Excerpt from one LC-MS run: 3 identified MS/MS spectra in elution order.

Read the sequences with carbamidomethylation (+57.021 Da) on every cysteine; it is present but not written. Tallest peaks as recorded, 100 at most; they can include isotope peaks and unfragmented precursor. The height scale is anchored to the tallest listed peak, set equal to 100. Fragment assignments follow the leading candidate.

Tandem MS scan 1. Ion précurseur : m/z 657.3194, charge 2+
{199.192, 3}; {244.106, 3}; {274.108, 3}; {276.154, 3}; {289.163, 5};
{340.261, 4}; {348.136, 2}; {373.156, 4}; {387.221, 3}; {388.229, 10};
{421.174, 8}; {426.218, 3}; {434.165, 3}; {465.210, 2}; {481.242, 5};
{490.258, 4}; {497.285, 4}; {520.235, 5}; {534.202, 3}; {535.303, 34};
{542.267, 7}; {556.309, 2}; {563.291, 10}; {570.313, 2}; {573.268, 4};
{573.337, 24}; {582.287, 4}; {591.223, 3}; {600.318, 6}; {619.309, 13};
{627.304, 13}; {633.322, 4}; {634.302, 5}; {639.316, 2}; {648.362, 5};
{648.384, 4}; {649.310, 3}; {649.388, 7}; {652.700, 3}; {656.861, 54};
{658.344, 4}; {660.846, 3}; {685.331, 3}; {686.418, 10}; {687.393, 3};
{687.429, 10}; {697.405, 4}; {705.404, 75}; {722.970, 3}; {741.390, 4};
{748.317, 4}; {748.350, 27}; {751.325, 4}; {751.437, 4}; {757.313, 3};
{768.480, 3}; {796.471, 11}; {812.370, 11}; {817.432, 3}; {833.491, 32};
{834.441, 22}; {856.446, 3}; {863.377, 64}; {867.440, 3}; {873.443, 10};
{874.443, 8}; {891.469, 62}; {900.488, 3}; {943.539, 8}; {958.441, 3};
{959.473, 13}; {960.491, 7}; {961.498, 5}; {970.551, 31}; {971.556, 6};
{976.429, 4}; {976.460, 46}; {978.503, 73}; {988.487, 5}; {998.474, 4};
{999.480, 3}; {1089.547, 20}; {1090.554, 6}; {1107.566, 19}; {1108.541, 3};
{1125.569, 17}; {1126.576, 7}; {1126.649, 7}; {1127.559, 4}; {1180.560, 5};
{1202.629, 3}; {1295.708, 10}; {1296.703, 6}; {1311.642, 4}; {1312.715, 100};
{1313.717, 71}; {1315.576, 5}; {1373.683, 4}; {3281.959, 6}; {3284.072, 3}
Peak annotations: 289.163 y2 +NR | 388.229 y3 +V | 535.303 y4 +F | 648.384 y5 +L | 705.404 y6 +G | 834.441 y7 +E | 891.469 y8 +G | 978.503 y9 +S | 1125.569 y10 +F | 563.291 y10²⁺ | 960.491 y9-H2O | 481.242 y9-NH3²⁺ | 1107.566 y10-H2O | 1108.541 y10-NH3 | 591.223 b6-H2O | 421.174 int. FSGE | 961.498 y9-H2O M+1 | 1126.576 y10 M+1
Top candidate: GMFSGEGLFVNR
Posterior probability: 99%
Precursor error: +0.6 ppm
Bonds covered: 9 of 11
Source protein: Altered inheritance of mitochondria protein 24, mitochondrial (EDS130_LOCUS20394, A0A815DKQ5)
Residues: 136-147
Another precursor seems to contribute: WGVHFLPSLTR/2 at m/z 656.86, with 244.106 b2 | 573.337 y5 | 627.304 b5 | 686.418 y6 | 833.491 y7 | 970.551 y8

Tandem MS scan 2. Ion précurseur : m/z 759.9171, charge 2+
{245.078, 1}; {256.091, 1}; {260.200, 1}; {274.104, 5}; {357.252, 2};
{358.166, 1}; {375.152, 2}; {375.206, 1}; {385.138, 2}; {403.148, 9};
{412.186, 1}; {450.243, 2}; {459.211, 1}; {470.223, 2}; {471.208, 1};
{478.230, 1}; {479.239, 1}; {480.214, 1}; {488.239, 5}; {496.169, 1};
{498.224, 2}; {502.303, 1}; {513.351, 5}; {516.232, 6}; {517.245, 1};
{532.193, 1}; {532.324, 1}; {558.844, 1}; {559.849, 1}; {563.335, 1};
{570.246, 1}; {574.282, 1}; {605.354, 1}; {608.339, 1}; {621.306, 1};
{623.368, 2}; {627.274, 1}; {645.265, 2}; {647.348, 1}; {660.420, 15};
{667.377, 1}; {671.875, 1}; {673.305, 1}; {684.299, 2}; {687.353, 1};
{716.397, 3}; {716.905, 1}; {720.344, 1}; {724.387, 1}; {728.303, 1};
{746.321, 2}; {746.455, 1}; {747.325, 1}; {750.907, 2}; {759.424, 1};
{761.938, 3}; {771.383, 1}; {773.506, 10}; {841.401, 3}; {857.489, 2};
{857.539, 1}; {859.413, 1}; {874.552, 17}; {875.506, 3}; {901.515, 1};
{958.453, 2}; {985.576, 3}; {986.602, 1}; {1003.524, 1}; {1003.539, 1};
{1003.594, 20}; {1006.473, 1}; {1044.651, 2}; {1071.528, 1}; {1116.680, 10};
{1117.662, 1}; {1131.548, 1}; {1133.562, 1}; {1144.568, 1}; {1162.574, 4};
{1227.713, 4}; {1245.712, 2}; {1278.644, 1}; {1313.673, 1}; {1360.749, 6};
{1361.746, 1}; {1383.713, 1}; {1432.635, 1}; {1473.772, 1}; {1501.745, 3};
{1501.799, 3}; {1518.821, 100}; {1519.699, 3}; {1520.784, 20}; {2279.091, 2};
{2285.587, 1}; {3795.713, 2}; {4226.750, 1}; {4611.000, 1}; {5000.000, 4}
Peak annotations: 260.200 y2 +LK | 357.252 y3 +P | 513.351 y4 +R | 660.420 y5 +F | 773.506 y6 +L | 874.552 y7 +T | 1003.594 y8 +E | 502.303 y8²⁺ | 1116.680 y9 +I | 558.844 y9²⁺ | 1245.712 y10 +E | 623.368 y10²⁺ | 1360.749 y11 +D | 716.397 y12²⁺ +A | 274.104 b3 +SAD | 403.148 b4 +E | 516.232 b5 +I | 746.321 b7 +ET | 859.413 b8 +L | 1006.473 b9 +F | 1162.574 b10 +R | 985.576 y8-H2O | 1227.713 y10-H2O | 671.875 y11-H2O²⁺ | 256.091 b3-H2O | 385.138 b4-H2O | 498.224 b5-H2O | 728.303 b7-H2O | 841.401 b8-H2O | 1144.568 b10-H2O | 621.306 b11-H2O²⁺ | 375.152 a4 | 488.239 a5 | 750.907 parent-H2O²⁺ | 1518.821 parent | 245.078 int. DE | 716.905 y12²⁺ M+1 | 747.325 b7 M+1 | 1361.746 y11 M+1
Top candidate: SADEIETLFRPLK
Posterior probability: 99%
Precursor error: +7.0 ppm
Bonds covered: 11 of 12

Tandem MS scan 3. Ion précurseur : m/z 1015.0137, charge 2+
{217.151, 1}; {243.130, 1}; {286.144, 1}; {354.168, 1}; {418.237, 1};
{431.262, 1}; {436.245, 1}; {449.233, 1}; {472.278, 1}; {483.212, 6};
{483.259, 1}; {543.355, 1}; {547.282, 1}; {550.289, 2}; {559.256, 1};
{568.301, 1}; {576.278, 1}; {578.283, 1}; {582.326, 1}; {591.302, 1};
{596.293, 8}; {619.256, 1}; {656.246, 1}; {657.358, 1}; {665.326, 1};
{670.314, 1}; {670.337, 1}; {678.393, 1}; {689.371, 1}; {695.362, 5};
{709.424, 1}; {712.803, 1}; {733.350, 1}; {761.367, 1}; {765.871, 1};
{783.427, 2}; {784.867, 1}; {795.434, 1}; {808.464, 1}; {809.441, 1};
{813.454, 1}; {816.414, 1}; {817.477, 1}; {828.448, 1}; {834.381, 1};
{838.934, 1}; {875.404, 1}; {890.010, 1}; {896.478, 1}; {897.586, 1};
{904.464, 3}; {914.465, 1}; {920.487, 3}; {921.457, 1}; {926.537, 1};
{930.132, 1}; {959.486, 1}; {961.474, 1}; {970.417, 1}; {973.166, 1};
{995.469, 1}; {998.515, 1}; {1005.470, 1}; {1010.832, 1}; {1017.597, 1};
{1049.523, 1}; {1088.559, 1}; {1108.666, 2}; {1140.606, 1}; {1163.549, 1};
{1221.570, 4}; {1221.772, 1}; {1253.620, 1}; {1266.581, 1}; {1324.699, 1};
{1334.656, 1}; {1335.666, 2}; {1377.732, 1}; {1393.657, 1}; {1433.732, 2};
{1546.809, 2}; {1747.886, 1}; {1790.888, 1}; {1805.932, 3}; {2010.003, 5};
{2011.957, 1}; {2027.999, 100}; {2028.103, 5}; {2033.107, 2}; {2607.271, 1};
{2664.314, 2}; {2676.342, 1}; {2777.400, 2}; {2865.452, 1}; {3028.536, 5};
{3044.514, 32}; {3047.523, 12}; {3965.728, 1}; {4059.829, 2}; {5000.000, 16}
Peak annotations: 436.245 y4 | 670.337 y6 +SF | 783.427 y7 +I | 920.487 y8 +H | 1049.523 y9 +E | 1221.570 y11 +GD | 1334.656 y12 +L | 1433.732 y13 +V | 1546.809 y14 +I | 959.486 y17²⁺ +ELE | 354.168 b3 +(-17.03)-QEL | 483.212 b4 +E | 596.293 b5 +I | 695.362 b6 +V | 418.237 y4-H2O | 578.283 b5-H2O | 568.301 a5
Top candidate: (-17.03)-QELEIVLGDEHISFTTSK
Posterior probability: 90%
Precursor error: +3.8 ppm
Bonds covered: 11 of 17

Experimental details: Source species: Adineta vaga. Bdelloid rotifer Adineta vaga was exposed to X-ray radiation and its soluble proteome was compared with non-irradiated animals at several times after irradiation. The aim was to find proteins induced by ionizing radiation, such as a horizontally acquired DNA ligase. Experimental condition: material: whole animal soluble protein extract. The proteins had been digested by trypsin. Acquisition was done on timsTOF Pro.